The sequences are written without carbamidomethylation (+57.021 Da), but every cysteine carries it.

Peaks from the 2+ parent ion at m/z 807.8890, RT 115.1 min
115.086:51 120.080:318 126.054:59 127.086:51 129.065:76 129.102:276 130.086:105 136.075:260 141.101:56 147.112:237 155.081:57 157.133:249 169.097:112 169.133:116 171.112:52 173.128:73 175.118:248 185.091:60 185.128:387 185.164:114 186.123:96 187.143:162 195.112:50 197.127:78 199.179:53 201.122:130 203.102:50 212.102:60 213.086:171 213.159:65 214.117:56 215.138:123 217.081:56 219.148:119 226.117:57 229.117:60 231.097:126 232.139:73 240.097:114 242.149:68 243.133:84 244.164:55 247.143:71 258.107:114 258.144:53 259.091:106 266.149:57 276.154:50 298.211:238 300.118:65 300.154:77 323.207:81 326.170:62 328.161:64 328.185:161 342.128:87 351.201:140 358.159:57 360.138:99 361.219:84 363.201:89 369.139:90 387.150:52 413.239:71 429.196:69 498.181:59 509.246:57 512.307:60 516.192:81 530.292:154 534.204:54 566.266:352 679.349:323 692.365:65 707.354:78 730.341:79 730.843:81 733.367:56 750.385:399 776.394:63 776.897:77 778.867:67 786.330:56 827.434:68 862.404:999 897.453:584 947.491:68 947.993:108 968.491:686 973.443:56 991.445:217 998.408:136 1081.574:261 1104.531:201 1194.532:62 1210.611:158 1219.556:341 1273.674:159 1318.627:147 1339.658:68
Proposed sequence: SSTEELAFALGNYGR [high]
PTMs: none
Molecular formula: C70H107N19O25
Calculated mass: 1613.7686 Da
Mass error: -3.2 ppm
Cleavages seen: 11 of 14
Organism: Sparus aurata
Neutral mass: 1613.763 Da
Order not shown by the fragments: S1-T3, N12-Y13
Fragment annotation:
120.08: imm. F
136.08: imm. Y
175.12: y1
232.14: y2
242.15: int ALG
258.11: b3-H2O
342.13: int TEE-H2O
360.14: int TEE
387.15: b4-H2O
509.25: y4
516.19: b5-H2O
534.20: b5
566.27: y5
679.35: y6
750.39: y7
897.45: y8
968.49: y9
1081.57: y10
1210.61: y11
1339.66: y12
Probable second peptide in the scan: ALLVDLEPGTMDSVR, 2+, precursor 808.42. Ions: b2 185.13, b3 298.21, y3 361.22, b5 512.31, y8 862.40, y9 991.45, y10 1104.53, y11 1219.56, y12 1318.63

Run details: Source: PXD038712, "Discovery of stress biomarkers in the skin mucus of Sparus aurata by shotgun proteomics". Species: Sparus aurata. The sample: material: skin mucus; treatment: hypoxia. Digestion enzyme: trypsin. Acquisition instrument: Q Exactive.